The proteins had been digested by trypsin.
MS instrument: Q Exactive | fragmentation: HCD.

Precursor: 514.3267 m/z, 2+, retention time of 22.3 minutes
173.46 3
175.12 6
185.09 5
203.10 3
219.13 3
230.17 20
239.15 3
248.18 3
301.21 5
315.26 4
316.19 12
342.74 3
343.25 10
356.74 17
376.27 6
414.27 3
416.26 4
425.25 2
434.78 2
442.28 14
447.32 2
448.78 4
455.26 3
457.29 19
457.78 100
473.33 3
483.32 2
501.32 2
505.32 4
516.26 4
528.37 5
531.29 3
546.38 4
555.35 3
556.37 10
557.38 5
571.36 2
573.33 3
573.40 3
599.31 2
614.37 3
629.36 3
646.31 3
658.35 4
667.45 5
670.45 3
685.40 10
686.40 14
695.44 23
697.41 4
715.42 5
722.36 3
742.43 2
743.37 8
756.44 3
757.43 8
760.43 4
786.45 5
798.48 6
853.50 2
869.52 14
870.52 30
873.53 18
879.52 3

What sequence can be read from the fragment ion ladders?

Precursor m/z 514.3267 at 2+ works out to 1026.639 Da neutral mass.

y ions in order from the C-terminus, measured from water plus a proton (19.018):
y2 219.13: +200.11 = perhaps L/I + S, or T + V (order unknown)
y3 316.19: +97.06 = P
y5 571.36: +255.17 = perhaps R + V (order unknown)
y6 685.40: +114.04 = N
Remainder from the last y ion to MH+: 342.25 = L/I with the terminal +229.16

We read the b series from the N-terminus, starting from a proton (1.007):
b1 343.25: +342.24 = L/I with the terminal +229.16
b2 457.29: +114.04 = N
b3 556.37: +99.08 = V

Between the cleavages of b 556.37 and y 316.19, by the precursor mass: 156.09 = R

Sequence with mass gaps: [+229.1629]-LNVRP[gap 200.11]. Leu and Ile weigh the same, so both are written L.

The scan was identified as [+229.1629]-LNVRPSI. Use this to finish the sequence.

200.11: SI, 200.116 by calculation
Peptide mass: 1026.639 Da (calculated).

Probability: 0.98
Explained peaks:
| m/z | ion |
|---|---|
| 219.13 | y2 |
| 316.19 | y3 |
| 571.36 | y5 |
| 685.40 | y6 |
| 343.25 | b1 |
| 457.29 | b2 |
| 556.37 | b3 |
| 356.74 | b4++ |
| 448.78 | b6++ |
| 455.26 | y4-NH3 |
| 695.44 | b4-NH3 |
| 879.52 | b6-NH3 |
| 315.26 | a1 |
| 528.37 | a3 |
| 505.32 | parent-H2O++ |
| 230.17 | intact tag |